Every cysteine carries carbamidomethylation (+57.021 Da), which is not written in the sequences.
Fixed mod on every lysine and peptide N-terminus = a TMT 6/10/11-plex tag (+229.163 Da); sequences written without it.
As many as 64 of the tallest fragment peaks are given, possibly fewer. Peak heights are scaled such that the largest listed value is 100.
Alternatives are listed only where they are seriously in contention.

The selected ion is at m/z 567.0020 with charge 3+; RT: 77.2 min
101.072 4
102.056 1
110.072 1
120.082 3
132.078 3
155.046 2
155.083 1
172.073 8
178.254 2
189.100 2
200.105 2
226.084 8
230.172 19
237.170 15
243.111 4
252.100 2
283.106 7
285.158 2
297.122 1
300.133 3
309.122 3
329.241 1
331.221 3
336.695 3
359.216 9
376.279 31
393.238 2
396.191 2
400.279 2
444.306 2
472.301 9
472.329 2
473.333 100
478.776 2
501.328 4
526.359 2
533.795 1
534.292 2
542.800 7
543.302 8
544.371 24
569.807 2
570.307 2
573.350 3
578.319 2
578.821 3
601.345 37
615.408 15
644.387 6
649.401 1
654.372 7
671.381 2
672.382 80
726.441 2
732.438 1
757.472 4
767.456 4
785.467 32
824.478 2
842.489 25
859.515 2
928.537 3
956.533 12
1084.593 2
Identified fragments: y1 +K (376.279); y2 +P (473.333); y2^2 (237.170); y3 +A (544.371); y4 +A (615.408); b1 +E (359.216); b2 +I (472.301); b3 +E (601.345); b4 +A (672.382); b5 +L (785.467); b6 +G (842.489); b7 +N (956.533); b8 +Q (1084.593); y3-H2O (526.359); y5-NH3 (726.441); b4-H2O (654.372); b5-H2O (767.456); b6-H2O (824.478); a1 (331.221); a2 (444.306); a3 (573.350); a4 (644.387); a5 (757.472); a7 (928.537); internal GN (172.073); internal QA (200.105); internal NQ (243.111); internal LGN (285.158); internal GNQ (300.133); Q immonium (101.072); E immonium (102.056); intact tag (230.172)
Candidates, best first:
- EIEALGNQAAPK 0.99
Modifications: only the fixed ones | Chemical formula: C69[13C]8H129N17[15N]2O23 | Calculated mass: 1697.9718 Da | Matched intensity: 84% | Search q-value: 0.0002 | Source protein: DNA polymerase III PolC-type (polC, B8FYI4) | Residues: 1326-1337 | Residues whose order the peaks leave open: none

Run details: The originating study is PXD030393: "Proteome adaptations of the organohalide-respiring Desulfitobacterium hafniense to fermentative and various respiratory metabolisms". Organism of origin: Desulfitobacterium hafniense DCB-2. The peptides come from proteins digested with trypsin. The spectra come from Orbitrap Fusion Lumos, and fragmentation was by HCD.